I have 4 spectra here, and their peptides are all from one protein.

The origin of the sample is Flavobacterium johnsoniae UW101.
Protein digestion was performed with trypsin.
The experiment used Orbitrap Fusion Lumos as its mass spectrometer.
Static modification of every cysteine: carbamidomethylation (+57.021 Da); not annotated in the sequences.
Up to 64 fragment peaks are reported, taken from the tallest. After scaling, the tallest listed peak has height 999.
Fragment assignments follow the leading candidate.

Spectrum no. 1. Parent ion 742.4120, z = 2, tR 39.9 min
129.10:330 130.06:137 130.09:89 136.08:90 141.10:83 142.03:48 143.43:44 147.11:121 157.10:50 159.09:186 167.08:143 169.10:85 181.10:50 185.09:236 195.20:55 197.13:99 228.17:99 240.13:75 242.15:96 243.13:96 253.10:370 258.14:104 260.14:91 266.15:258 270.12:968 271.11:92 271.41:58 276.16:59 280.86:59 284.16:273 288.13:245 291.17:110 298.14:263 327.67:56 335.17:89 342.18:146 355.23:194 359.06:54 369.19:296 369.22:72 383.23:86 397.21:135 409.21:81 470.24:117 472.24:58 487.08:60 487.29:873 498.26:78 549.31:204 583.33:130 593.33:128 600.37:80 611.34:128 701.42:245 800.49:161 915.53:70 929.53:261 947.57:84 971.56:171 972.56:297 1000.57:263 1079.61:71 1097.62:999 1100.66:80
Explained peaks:
y1: 147.11
y3: 291.17
y5: 487.29
y6: 600.37
y7: 701.42
y8: 800.49
y9: 929.53
y10: 1000.57
y11: 1097.62
y11^2: 549.31
b2: 288.13
y1-18: 129.10
y1-17: 130.09
y11-18: 1079.61
b2-18: 270.12
b3-18: 369.19
a2: 260.14
PA-28 internal: 141.10
VG internal: 157.10
PA internal: 169.10
VP internal: 197.13
PAE internal: 298.14
TVPA internal: 369.22
VPAE internal: 397.21
PAEVT internal: 498.26
PAEVTL internal: 611.34
imm. W: 159.09
Suggested sequence: WTVPAEVTLPVGSK (near certain, 99%)

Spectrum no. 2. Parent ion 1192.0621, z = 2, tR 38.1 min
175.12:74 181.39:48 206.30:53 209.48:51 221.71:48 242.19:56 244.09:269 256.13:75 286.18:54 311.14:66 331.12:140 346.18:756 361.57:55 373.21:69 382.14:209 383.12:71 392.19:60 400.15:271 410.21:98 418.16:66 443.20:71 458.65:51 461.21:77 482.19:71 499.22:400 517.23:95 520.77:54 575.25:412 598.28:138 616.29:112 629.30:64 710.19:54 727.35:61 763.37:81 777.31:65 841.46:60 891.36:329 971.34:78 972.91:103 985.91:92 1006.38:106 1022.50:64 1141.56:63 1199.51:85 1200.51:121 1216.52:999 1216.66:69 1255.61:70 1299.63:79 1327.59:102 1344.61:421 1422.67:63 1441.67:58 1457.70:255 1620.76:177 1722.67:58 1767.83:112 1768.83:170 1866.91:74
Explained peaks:
y1: 175.12
y3: 346.18
y4: 461.21
y5: 575.25
y7: 777.31
y8: 891.36
y9: 1006.38
y11: 1216.52
y12: 1344.61
y13: 1457.70
y14: 1620.76
y15: 1767.83
y16: 1866.91
b2: 244.09
b3: 331.12
b4: 418.16
b5: 517.23
b6: 616.29
b7: 763.37
y4-18: 443.20
y12-17: 1327.59
b4-18: 400.15
b5-18: 499.22
b6-18: 598.28
IK internal: 242.19
SVV internal: 286.18
FY internal: 311.14
SSVV internal: 373.21
VFY internal: 410.21
y15 M+1: 1768.83
Suggested sequence: DQSSVVFYIKPIDNSDNDGNR (near certain, 99%)

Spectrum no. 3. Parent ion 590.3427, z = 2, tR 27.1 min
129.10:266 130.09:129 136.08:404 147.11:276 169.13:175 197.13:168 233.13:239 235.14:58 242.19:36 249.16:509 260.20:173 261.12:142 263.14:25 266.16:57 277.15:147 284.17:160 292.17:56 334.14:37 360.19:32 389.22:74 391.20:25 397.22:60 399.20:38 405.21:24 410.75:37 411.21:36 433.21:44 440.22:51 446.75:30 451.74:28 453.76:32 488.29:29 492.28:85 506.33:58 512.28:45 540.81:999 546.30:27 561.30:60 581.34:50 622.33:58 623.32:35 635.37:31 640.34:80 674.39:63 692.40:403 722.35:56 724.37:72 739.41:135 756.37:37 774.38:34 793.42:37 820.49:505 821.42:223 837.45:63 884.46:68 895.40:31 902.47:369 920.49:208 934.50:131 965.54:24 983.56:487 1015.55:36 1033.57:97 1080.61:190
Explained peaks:
y1: 147.11
y2: 260.20
y4: 506.33
y5: 635.37
y6: 692.40
y7: 820.49
y7^2: 410.75
y8: 983.56
y8^2: 492.28
y9: 1080.61
y9^2: 540.81
b2: 197.13
b3: 360.19
b4: 488.29
b7: 821.42
b7^2: 411.21
b8: 920.49
b9: 1033.57
y1-18: 129.10
y1-17: 130.09
y2-18: 242.19
y6-18: 674.39
y8-18: 965.54
b8-18: 902.47
b8-18^2: 451.74
b9-18: 1015.55
a2: 169.13
a7: 793.42
parent-18^2: 581.34
PY-28 internal: 233.13
PY internal: 261.12
YK internal: 292.17
GEF internal: 334.14
PYK internal: 389.22
GEFV internal: 433.21
PYKGEF internal: 722.35
imm. Y: 136.08
Suggested sequence: VPYKGEFVLK (near certain, 99%)
Probable co-eluting peptide: YIYVQLDHK, 2+, precursor 589.81. Ions: b2 277.15, y2 284.17, y3 399.20, b3 440.22, y4 512.28, y5 640.34, y6 739.41

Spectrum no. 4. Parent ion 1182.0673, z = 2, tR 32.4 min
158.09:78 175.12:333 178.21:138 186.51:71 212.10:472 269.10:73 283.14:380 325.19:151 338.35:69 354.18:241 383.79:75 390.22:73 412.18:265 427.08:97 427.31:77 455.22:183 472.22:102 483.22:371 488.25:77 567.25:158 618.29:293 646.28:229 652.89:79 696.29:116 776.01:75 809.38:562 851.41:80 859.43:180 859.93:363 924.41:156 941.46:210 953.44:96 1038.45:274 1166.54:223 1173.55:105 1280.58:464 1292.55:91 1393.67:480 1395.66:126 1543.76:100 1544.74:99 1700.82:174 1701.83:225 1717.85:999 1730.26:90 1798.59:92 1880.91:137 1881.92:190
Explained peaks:
y1: 175.12
y4: 567.25
y5: 696.29
y6: 809.38
y7: 924.41
y8: 1038.45
y9: 1166.54
y10: 1280.58
y11: 1393.67
y14: 1717.85
y14^2: 859.43
y15: 1880.91
b3: 283.14
b4: 354.18
b5: 483.22
b6: 646.28
y1-17: 158.09
y14-17: 1700.82
b9-17: 953.44
a5: 455.22
a6: 618.29
parent-17^2: 1173.55
PN internal: 212.10
PNI internal: 325.19
PNAE internal: 412.18
NKND internal: 472.22
YPNI internal: 488.25
y14^2 M+1: 859.93
y14-17 M+1: 1701.83
y15 M+1: 1881.92
Suggested sequence: APNAEYPNIINKNDIENYDR (near certain, 99%)

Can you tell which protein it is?
Uncharacterized protein (Fjoh_3246, A5FEV3).